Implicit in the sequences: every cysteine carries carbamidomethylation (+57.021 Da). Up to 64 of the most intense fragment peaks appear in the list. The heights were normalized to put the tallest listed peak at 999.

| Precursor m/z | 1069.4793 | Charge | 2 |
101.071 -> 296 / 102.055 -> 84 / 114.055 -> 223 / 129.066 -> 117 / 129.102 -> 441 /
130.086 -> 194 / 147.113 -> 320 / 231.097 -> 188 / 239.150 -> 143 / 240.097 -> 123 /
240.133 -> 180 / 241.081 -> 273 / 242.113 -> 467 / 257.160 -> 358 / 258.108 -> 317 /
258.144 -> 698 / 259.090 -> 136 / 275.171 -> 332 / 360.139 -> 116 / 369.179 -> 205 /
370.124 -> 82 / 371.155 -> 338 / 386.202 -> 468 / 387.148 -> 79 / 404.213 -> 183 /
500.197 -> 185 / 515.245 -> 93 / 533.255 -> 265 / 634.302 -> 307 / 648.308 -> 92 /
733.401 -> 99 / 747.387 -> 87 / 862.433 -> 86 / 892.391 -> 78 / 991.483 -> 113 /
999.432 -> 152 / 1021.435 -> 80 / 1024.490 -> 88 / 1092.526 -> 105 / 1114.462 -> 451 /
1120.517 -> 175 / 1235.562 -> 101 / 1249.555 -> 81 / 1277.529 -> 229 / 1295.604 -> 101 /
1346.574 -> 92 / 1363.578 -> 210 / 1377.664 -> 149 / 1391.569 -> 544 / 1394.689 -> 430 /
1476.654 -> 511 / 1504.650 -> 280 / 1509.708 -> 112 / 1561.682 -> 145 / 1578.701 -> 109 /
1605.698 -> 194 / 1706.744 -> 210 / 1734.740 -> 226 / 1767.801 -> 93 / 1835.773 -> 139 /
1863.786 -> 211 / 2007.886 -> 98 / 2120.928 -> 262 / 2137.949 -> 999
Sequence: [Acetyl]-AQEEEDVRDYNLTEEQK
Conf.: firm, 99%
Alternatives: n/a
Modifications: acetylation on the N-terminus
Molecular formula: C88H136N24O38
Monoisotopic mass: 2136.9447 Da
Precursor mass error: -0.3 ppm
Intensity explained: 83%
Backbone bonds with an ion: 16 of 16
Fragment matches: {"2137.949": "precursor", "258.144": "y2-NH3", "1391.569": "b11", "1476.654": "a12", "386.202": "y3-H2O", "242.113": "b2", "1114.462": "b9", "129.102": "y1-H2O", "1394.689": "y11", "257.160": "y2-H2O", "371.155": "b3", "275.171": "y2", "147.113": "y1", "258.108": "internal-QE", "634.302": "y5", "101.071": "immonium Q", "1504.650": "b12", "241.081": "internal-EE-H2O", "533.255": "y4", "1277.529": "b10", "1734.740": "b14", "114.055": "b1", "1863.786": "b15", "1363.578": "a11", "1706.744": "a14", "130.086": "y1-NH3", "1605.698": "b13", "231.097": "internal-TE", "500.197": "b4", "404.213": "y3", "999.432": "b8", "1377.664": "y11-NH3", "259.090": "internal-EE", "240.097": "internal-QE-H2O", "360.139": "internal-TEE", "1509.708": "y12", "2007.886": "y16-NH3", "515.245": "y4-H2O", "1767.801": "y14", "648.308": "y10^2", "1024.490": "y8", "747.387": "y6", "102.055": "immonium E", "387.148": "internal-QEE"}

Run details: Protease: trypsin. The spectra were recorded on Orbitrap Fusion Lumos.